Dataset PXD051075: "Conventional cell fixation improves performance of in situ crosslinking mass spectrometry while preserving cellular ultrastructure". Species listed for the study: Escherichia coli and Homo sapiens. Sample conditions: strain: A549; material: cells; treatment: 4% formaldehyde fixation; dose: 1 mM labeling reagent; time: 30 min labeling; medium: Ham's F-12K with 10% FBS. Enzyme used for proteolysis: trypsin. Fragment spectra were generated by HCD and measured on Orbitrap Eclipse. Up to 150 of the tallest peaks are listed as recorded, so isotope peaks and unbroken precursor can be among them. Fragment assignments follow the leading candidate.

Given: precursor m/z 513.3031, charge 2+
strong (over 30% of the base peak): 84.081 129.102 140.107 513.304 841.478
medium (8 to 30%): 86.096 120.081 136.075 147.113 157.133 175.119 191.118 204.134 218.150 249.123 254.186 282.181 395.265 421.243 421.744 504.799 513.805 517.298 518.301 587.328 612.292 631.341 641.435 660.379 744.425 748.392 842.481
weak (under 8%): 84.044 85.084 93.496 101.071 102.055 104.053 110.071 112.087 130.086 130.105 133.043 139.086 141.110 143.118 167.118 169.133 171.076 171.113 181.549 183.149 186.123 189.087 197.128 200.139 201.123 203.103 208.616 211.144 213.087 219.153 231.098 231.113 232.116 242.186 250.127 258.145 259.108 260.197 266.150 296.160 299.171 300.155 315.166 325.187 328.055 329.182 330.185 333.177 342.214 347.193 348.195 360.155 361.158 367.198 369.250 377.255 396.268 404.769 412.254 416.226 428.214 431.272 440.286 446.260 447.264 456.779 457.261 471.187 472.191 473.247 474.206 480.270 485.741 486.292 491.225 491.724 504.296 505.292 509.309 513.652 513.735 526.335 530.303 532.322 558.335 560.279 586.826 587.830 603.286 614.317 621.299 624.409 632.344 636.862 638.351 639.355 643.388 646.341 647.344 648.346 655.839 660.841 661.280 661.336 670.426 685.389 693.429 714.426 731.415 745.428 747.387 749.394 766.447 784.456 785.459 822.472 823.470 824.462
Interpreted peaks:
  147.113 y1
  204.134 y2
  333.177 y3
  517.298 y4
  631.341 y5
  744.425 y6
  841.478 y7
  421.243 y7^2
  282.181 b2
  395.265 b3
  509.309 b4
  693.429 b5
  822.472 b6
  129.102 y1-H2O
  130.086 y1-NH3
  186.123 y2-H2O
  315.166 y3-H2O
  614.317 y5-NH3
  377.255 b3-H2O
  157.133 a1
  254.186 a2
  504.296 prec-H2O^2
  513.304 prec^2
  325.187 PLN internal
  412.254 LNK[+56.0262] internal
  428.214 NK[+56.0262]E internal
  638.351 PLNK[+56.0262]E internal
  84.044 immonium E-H2O
  84.081 immonium K-NH3
  86.096 immonium L/I
  102.055 immonium E
  85.084 immonium K-NH3 iso1
  130.105 y1-H2O iso1
  396.268 b3 iso1
  421.744 y7^2 iso1
  513.805 prec^2 iso1
  518.301 y4 iso1
  632.344 y5 iso1
  639.355 PLNK[+56.0262]E internal iso1
  745.428 y6 iso1
  823.470 b6 iso1
  842.481 y7 iso1
Match: K[+56.0262]PLNK[+56.0262]EGK [tentative]; or [+56.0262]-KPLNK[+56.0262]EGK [speculative]
Localization is not certain.
Protein: Small ribosomal subunit protein eS6 (RPS6, P62753) | Species: Homo sapiens | Neutral mass: 1024.592 Da